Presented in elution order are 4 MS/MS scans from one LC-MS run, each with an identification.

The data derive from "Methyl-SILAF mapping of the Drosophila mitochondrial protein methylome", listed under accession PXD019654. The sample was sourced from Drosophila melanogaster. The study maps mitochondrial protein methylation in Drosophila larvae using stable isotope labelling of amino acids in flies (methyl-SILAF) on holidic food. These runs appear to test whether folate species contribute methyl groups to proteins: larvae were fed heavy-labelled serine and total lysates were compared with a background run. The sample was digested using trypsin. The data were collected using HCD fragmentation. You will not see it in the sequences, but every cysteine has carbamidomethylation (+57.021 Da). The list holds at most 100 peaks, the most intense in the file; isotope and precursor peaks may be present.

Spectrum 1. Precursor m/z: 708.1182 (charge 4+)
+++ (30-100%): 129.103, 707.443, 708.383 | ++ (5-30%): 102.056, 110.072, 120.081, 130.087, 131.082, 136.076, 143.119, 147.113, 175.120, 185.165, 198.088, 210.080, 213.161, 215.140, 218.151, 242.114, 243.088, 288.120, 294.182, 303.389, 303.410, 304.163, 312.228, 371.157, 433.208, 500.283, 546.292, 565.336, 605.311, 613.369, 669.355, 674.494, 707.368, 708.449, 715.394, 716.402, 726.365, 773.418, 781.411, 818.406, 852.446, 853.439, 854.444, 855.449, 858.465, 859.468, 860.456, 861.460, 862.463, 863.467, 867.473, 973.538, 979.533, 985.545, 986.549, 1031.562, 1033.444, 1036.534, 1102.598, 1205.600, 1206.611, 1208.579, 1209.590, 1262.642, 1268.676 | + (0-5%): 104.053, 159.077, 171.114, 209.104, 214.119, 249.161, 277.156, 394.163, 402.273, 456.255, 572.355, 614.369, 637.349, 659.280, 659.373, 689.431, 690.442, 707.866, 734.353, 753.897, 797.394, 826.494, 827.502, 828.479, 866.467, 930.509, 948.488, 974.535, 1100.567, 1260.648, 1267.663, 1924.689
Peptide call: SGLKNLKPEECLHIGDGPTTDYLAAK as its M+2 isotope [probable]
Theoretical neutral mass: 2826.4222 Da
Taxon: Drosophila melanogaster
Order not fixed by the main ion series: S1-N5, K7-H13, G15-D16, G17-T19, T20-D21, L23-A24
Fragment ions: {"102.056": "imm. E", "110.072": "imm. H", "129.103": "y1-H2O+", "130.087": "y1-NH3+", "136.076": "imm. Y", "147.113": "y1+", "218.151": "y2+", "402.273": "y4+", "500.283": "b5+", "565.336": "y5+", "613.369": "b6+", "614.369": "b6+ 13C", "753.897": "b13++", "781.411": "y7+", "1036.534": "y10+", "1208.579": "y12+", "1209.590": "y12+ 13C"}

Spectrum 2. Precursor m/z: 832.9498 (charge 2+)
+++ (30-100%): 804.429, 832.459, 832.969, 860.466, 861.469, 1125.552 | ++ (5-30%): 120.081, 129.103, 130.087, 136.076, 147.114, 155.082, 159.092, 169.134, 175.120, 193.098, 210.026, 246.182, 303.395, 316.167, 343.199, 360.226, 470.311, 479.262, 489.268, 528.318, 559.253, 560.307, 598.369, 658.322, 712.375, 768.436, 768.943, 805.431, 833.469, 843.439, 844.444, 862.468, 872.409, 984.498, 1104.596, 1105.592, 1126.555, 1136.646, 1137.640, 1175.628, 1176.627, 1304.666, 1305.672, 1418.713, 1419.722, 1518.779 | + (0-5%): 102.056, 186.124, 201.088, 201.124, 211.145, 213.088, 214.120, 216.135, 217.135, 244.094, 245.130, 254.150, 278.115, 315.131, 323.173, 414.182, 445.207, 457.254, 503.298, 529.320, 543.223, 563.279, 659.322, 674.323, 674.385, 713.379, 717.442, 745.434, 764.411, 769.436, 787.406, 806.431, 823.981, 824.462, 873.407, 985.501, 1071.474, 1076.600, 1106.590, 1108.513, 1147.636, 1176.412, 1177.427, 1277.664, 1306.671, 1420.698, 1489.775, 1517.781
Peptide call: RITVQFDPFAENVK as its M+1 isotope [confident]
Theoretical neutral mass: 1662.8730 Da
Order not fixed by the main ion series: R1-V4
Fragment ions: {"102.056": "imm. E", "120.081": "imm. F", "129.103": "y1-H2O+", "130.087": "y1-NH3+", "147.114": "y1+", "186.124": "internal-NV-CO", "201.088": "internal-AE", "201.124": "internal-TV", "213.088": "internal-DP", "214.120": "internal-NV", "217.135": "internal-PF-CO", "244.094": "internal-EN", "245.130": "internal-PF", "246.182": "y2+", "315.131": "internal-AEN", "316.167": "internal-PFA", "343.199": "y3-NH3+", "360.226": "y3+", "445.207": "internal-PFAE", "470.311": "b4+", "479.262": "b8++", "489.268": "y4+", "559.253": "internal-PFAEN", "560.307": "y5+", "598.369": "b5+", "658.322": "internal-PFAENV", "659.322": "internal-PFAENV 13C", "717.442": "a6+", "745.434": "b6+", "787.406": "y7-NH3+", "804.429": "y7+", "805.431": "y7+ 13C", "806.431": "y7+ 13C2", "843.439": "b7-NH3+", "844.444": "b7-NH3+ 13C", "860.466": "b7+", "861.469": "b7+ 13C", "862.468": "b7+ 13C2", "1076.600": "a9+", "1104.596": "b9+", "1105.592": "b9+ 13C", "1106.590": "b9+ 13C2", "1147.636": "a10+", "1175.628": "b10+", "1176.627": "b10+ 13C", "1304.666": "b11+", "1305.672": "b11+ 13C", "1306.671": "b11+ 13C2", "1418.713": "b12+", "1419.722": "b12+ 13C", "1489.775": "y13-H2O+", "1517.781": "b13+", "1518.779": "b13+ 13C"}

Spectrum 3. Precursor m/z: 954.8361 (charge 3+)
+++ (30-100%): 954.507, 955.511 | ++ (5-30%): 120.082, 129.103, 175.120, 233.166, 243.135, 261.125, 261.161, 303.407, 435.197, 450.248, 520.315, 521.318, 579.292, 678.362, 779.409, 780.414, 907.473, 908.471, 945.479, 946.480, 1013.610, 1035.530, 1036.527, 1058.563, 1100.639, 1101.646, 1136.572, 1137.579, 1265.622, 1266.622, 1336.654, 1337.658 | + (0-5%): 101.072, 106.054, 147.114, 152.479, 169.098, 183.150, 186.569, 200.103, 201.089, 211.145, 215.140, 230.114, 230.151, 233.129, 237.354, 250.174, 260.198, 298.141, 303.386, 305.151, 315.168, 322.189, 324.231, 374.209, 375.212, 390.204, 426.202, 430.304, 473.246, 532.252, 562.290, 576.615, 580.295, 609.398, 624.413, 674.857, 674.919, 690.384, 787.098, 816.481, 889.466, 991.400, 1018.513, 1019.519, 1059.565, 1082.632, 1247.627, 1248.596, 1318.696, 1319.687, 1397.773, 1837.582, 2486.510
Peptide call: FLEATKPLLSPAEQAETQQTVEQFR as its M+1 isotope [confident]
Theoretical neutral mass: 2860.4607 Da
Taxon: Drosophila melanogaster
Order not fixed by the main ion series: F1-L2, A4-T5, P7-L9, P11-E13
Fragment ions: {"101.072": "imm. Q", "120.082": "imm. F", "169.098": "internal-PA", "175.120": "y1+", "183.150": "internal-PL-CO", "200.103": "internal-QA", "201.089": "internal-EA", "211.145": "internal-PL", "215.140": "internal-LE-CO", "230.114": "internal-TQ", "230.151": "internal-TK", "233.166": "a2+", "243.135": "internal-LE", "261.161": "b2+", "298.141": "internal-PAE", "322.189": "y2+", "324.231": "internal-PLL", "390.204": "b3+", "426.202": "internal-PAEQ", "450.248": "y3+", "562.290": "b5+", "579.292": "y4+", "580.295": "y4+ 13C", "678.362": "y5+", "690.384": "b6+", "779.409": "y6+", "780.414": "y6+ 13C", "907.473": "y7+", "908.471": "y7+ 13C", "1013.610": "b9+", "1035.530": "y8+", "1036.527": "y8+ 13C", "1082.632": "b10-H2O+", "1100.639": "b10+", "1101.646": "b10+ 13C", "1136.572": "y9+", "1137.579": "y9+ 13C", "1248.596": "y10-NH3+", "1265.622": "y10+", "1266.622": "y10+ 13C", "1336.654": "y11+", "1337.658": "y11+ 13C", "1397.773": "b13+"}

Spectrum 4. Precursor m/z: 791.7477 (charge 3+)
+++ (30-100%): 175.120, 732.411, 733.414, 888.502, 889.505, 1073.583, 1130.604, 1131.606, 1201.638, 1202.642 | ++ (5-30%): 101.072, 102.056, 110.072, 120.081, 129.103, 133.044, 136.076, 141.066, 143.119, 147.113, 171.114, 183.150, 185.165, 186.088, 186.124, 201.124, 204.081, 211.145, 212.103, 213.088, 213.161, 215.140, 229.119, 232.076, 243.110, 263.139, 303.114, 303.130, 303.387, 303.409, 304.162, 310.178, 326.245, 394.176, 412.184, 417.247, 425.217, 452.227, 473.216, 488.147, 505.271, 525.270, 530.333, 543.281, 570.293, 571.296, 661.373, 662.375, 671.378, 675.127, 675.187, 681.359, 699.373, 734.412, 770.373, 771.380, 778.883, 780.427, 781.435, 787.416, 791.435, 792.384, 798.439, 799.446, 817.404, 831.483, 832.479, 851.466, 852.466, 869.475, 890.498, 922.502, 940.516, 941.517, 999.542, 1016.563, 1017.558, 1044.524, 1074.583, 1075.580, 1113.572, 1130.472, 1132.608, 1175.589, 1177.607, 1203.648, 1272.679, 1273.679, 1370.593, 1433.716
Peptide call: EDGKLGVVAACAAGGQGVAMLIER as its M+1 isotope [confident]
Theoretical neutral mass: 2371.1988 Da
Taxon: Drosophila melanogaster
Order not fixed by the main ion series: E1-L5, G6-V7
Fragment ions: {"101.072": "imm. Q", "102.056": "a1+", "133.044": "imm. C(cam)", "143.119": "internal-LG-CO", "171.114": "internal-LG", "175.120": "y1+", "186.088": "internal-GQ", "186.124": "internal-GK", "204.081": "internal-AC-CO", "232.076": "internal-AC", "243.110": "internal-GGQ", "263.139": "b5-H2O++", "303.114": "internal-AAC", "304.162": "y2+", "412.184": "b4-H2O+", "417.247": "y3+", "525.270": "b5-H2O+", "530.333": "y4+", "543.281": "b5+", "661.373": "y5+", "662.375": "y5+ 13C", "671.378": "a7+", "681.359": "b7-H2O+", "699.373": "b7+", "732.411": "y6+", "733.414": "y6+ 13C", "734.412": "y6+ 13C2", "780.427": "b8-H2O+", "781.435": "b8-H2O+ 13C", "798.439": "b8+", "799.446": "b8+ 13C", "831.483": "y7+", "832.479": "y7+ 13C", "851.466": "b9-H2O+", "852.466": "b9-H2O+ 13C", "869.475": "b9+", "888.502": "y8+", "889.505": "y8+ 13C", "922.502": "b10-H2O+", "940.516": "b10+", "941.517": "b10+ 13C", "999.542": "y9-NH3+", "1016.563": "y9+", "1017.558": "y9+ 13C", "1073.583": "y10+", "1074.583": "y10+ 13C", "1075.580": "y10+ 13C2", "1113.572": "y11-NH3+", "1130.604": "y11+", "1131.606": "y11+ 13C", "1132.608": "y11+ 13C2", "1201.638": "y12+", "1202.642": "y12+ 13C", "1203.648": "y12+ 13C2", "1272.679": "y13+", "1273.679": "y13+ 13C"}